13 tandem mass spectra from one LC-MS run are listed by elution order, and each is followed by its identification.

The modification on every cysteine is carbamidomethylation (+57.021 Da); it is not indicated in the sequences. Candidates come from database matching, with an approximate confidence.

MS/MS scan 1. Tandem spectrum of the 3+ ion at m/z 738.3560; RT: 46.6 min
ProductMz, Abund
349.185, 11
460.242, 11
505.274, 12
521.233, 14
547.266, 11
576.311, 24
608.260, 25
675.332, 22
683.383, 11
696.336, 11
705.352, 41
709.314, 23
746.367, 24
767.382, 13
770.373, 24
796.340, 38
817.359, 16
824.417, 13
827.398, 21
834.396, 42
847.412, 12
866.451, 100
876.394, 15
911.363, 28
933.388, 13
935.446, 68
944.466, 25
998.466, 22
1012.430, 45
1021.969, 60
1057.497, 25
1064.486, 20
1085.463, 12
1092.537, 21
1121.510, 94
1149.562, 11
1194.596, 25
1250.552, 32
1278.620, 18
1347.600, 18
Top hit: VAAGRPADQPEGETEEAASTAR
Probability: 99%
Other possibilities: none
Fragment assignments:
866.451 b9
1121.510 y11
935.446 y9
1021.969 y20++
834.396 y8
705.352 y7
1250.552 y12
1057.497 y21++
576.311 y6
1092.537 b11
1064.486 y10
1278.620 b13
1347.600 y13
817.359 y8-NH3
505.274 y5
1149.562 b12
Likely interfering peptide: QEKPAEKPAETPVATSPTATDSTSGDSSR, charge 4, m/z 737.11; its peaks: y3 349.185, y5 521.233, y6 608.260, y7 709.314, y8 796.340

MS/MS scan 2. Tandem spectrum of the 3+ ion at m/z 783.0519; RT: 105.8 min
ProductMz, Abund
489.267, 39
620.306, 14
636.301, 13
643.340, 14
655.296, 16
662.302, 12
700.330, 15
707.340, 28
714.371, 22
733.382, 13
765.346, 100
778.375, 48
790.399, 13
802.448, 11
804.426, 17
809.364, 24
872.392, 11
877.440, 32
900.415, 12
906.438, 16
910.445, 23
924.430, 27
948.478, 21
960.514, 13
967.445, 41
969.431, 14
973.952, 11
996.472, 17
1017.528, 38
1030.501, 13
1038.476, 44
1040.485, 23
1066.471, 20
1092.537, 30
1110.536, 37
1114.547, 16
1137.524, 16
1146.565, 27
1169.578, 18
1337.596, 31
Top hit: SSLVNALTHSCSAAAVAAM(+15.99)PGSTK
Probability: 90%
Other possibilities: none
Fragment assignments:
778.375 y8
489.267 y5
877.440 y9
1337.596 y14
707.340 y7
714.371 y8-CH4SO
948.478 y10
700.330 b14++
643.340 y7-CH4SO
1030.501 y21++
636.301 y6
Likely interfering peptide: TYGVEGGLTQLASDR, charge 2, m/z 783.90; its peaks: y7 790.399, y9 960.514, y10 1017.528, y11 1146.565

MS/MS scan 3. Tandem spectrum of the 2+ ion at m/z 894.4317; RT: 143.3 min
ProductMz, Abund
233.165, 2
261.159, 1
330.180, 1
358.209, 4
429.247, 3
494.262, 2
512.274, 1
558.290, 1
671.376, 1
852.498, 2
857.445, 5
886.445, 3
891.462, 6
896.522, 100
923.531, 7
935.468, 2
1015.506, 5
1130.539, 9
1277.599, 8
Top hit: FISYFDSAGELEAPNK
Probability: 99%
Other possibilities: none
Fragment assignments:
1130.539 y11
1277.599 y12
857.445 y8
1015.506 y10
358.209 y3
429.247 y4
233.165 a2
330.180 b3-H2O
261.159 b2
671.376 y6
558.290 y5

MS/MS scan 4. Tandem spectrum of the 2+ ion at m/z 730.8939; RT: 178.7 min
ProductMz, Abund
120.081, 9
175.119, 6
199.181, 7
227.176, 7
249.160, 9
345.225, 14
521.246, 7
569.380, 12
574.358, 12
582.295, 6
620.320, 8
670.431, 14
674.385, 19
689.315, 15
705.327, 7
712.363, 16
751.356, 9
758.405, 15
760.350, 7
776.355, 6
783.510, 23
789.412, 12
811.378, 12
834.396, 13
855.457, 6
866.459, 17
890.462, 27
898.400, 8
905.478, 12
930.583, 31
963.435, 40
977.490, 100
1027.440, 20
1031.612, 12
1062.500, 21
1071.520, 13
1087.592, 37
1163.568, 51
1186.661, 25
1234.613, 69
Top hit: LLAWSTDTIDGLR
Probability: 99%
Other possibilities: none
Fragment assignments:
977.490 y9
1234.613 y11
1163.568 y10
890.462 y8
674.385 y6
345.225 y3
789.412 y7
227.176 b2
199.181 a2
175.119 y1
582.295 y10++

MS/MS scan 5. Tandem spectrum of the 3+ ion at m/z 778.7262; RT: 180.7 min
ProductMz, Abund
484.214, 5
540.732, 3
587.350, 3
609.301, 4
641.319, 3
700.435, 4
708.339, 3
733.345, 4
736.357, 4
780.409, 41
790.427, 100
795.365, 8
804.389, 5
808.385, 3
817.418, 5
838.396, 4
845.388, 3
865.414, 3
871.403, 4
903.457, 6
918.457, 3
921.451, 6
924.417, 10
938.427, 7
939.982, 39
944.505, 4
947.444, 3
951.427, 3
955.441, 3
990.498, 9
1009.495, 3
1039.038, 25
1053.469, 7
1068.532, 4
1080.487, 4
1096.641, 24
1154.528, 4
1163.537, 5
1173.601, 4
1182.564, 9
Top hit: GAEPTPSDPRDDPAEVLLAVER
Probability: 90%
Other possibilities: none
Fragment assignments:
790.427 y14++
939.982 y17++
1039.038 y19++
1096.641 y10
990.498 y18++
484.214 int(DPRD)
700.435 y6
587.350 y5
865.414 b17-H2O++

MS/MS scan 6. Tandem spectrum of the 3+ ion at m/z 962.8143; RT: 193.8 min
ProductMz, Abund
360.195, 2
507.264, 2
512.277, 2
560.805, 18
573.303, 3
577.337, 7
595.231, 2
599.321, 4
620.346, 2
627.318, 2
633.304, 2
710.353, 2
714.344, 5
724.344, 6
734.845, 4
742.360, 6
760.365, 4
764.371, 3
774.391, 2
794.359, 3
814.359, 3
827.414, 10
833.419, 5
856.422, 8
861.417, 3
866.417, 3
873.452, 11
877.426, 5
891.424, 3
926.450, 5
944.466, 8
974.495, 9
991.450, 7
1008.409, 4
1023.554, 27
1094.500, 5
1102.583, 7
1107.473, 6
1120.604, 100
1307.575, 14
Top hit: VTGQNM(+15.99)LISETNYADLPPVLDSDHLK
Probability: 90%
Other possibilities: none
Fragment assignments:
1120.604 y10
1023.554 y9
560.805 y10++
873.452 b8
827.414 y7
856.422 b8-NH3
1102.583 y10-H2O
742.360 b7-H2O
714.344 y6
760.365 b7
599.321 y5
512.277 y4

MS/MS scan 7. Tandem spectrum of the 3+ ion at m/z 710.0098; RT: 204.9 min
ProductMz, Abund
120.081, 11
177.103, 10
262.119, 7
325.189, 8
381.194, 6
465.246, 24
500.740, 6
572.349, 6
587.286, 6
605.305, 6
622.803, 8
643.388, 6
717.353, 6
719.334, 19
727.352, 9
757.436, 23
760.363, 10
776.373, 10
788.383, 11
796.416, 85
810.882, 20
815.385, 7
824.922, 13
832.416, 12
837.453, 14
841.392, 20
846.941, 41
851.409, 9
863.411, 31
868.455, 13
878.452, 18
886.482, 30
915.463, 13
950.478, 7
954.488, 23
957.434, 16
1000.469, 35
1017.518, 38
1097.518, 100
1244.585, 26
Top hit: GFGFVTFQFPHSAQNCVGK
Probability: 90%
Other possibilities: none
Fragment assignments:
1097.518 y10
1000.469 y9
863.411 y8
1244.585 y11
810.882 y14++
120.081 Imm-F
776.373 y7
760.363 y13++
177.103 a2
851.409 y15-H2O++
622.803 y11++
262.119 b3
500.740 y9++

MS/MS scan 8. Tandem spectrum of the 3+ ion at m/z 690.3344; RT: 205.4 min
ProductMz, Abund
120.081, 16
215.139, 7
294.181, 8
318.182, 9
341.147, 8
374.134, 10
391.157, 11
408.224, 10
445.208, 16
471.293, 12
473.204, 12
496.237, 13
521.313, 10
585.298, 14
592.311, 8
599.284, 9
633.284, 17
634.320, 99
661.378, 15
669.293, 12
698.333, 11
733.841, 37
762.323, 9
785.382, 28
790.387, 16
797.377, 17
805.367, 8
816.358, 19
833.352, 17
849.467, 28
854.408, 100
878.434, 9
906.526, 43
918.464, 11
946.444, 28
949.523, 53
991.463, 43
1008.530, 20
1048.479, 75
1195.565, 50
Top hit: QDFVLAEAFGHGYPENFK
Probability: 99%
Other possibilities: none
Fragment assignments:
854.408 y7
634.320 y5
1048.479 y9
1195.565 y10
991.463 y8
733.841 y13++
785.382 b7-H2O
797.377 y6
790.387 y14++
120.081 Imm-F
585.298 b5-H2O
496.237 y8++
473.204 b4-NH3
698.333 y12++
391.157 b3
408.224 y3
374.134 b3-NH3
599.284 b11-H2O++
341.147 int(PEN)
294.181 y2

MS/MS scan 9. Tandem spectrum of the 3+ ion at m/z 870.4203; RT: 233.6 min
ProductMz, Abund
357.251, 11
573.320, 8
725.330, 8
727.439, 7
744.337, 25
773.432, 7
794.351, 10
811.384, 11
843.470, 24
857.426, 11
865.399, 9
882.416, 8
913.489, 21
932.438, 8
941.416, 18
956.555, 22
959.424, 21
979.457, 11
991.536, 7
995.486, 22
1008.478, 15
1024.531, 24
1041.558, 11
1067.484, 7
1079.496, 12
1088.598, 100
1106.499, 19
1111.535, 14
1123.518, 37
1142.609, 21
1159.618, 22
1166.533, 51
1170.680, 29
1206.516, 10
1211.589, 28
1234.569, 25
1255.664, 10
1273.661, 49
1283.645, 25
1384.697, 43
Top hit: YEWNVM(+15.99)NQAALMTQDAVEAAPIK
Probability: 85%
Other possibilities: none
Fragment assignments:
1273.661 y12
1024.531 y10-NH3
913.489 y9
1142.609 y11
1041.558 y10
357.251 y3
727.439 y7

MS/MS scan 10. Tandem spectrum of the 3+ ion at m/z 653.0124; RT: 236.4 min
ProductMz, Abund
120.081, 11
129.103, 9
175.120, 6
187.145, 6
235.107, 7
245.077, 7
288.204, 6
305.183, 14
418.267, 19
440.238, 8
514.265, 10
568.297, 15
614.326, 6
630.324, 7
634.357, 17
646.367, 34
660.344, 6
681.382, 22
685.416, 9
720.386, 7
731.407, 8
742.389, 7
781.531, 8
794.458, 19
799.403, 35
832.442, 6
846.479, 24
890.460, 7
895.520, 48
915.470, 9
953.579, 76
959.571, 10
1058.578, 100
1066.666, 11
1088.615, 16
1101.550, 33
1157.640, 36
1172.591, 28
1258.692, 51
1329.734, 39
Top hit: GVDEVQATVYTLLQAHGR
Probability: 99%
Other possibilities: none
Fragment assignments:
1058.578 y9
1258.692 y11
895.520 y8
1329.734 y12
1157.640 y10
681.382 y6
794.458 y7
568.297 y5
129.103 a2
440.238 y4
245.077 int(DE)
175.120 y1

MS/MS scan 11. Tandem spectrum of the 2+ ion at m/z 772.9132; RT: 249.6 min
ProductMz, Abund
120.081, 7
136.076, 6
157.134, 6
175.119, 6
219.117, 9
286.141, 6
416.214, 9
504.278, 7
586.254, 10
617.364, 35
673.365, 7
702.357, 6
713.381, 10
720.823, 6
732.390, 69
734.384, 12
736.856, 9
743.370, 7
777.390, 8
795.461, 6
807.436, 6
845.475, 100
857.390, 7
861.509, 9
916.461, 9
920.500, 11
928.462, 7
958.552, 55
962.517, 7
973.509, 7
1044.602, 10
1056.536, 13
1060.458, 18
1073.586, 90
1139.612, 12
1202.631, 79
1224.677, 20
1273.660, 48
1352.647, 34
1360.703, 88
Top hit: ALSAEDLLDLSELR
Probability: 99%
Other possibilities: none
Fragment assignments:
845.475 y7
1073.586 y9
1360.703 y12
1202.631 y10
732.390 y6
958.552 y8
1273.660 y11
617.364 y5
504.278 y4
928.462 b9
175.119 y1
157.134 a2

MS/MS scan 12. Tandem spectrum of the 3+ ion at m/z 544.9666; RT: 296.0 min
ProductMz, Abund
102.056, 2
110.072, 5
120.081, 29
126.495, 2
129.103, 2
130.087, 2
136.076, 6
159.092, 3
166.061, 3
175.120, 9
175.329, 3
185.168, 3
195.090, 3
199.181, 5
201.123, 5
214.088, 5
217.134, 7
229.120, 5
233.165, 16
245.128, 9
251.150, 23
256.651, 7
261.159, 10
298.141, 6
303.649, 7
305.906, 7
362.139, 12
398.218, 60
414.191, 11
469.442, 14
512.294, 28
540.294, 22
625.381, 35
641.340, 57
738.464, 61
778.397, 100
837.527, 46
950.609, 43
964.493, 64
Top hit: SSFM(+15.99)DVLVLIHSIR
Probability: 90%
Other possibilities: none
Fragment assignments:
738.464 y6
837.527 y7
950.609 y8
625.381 y5
120.081 Imm-F
512.294 y4
362.139 int(M(+15.99)DV)
175.120 y1
256.651 y4++
110.072 Imm-H

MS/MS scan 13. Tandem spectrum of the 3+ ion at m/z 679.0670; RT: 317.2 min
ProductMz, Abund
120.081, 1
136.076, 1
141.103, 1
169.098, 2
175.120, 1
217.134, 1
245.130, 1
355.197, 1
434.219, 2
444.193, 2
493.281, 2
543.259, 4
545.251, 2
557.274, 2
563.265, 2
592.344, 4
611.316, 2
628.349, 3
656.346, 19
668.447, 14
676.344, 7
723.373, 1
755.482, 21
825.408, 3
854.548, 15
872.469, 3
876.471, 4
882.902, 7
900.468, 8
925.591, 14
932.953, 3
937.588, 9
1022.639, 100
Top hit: VM(+15.99)GPAALPFLPAVSPIVLAR
Probability: 90%
Other possibilities: none
Fragment assignments:
1022.639 y10
755.482 y7
656.346 b7
854.548 y8
668.447 y6
925.591 y9
900.468 b9
543.259 b6
592.344 b7-CH4SO
628.349 a7
872.469 a9
169.098 int(PA)
175.120 y1
217.134 int(PF-CO)
355.197 int(PAVS)
120.081 Imm-F
141.103 int(PA-CO)
245.130 int(PF)

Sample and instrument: Species listed for the study: Homo sapiens and Toxoplasma gondii RH. enzyme=trypsin. MS instrument: Q Exactive HF.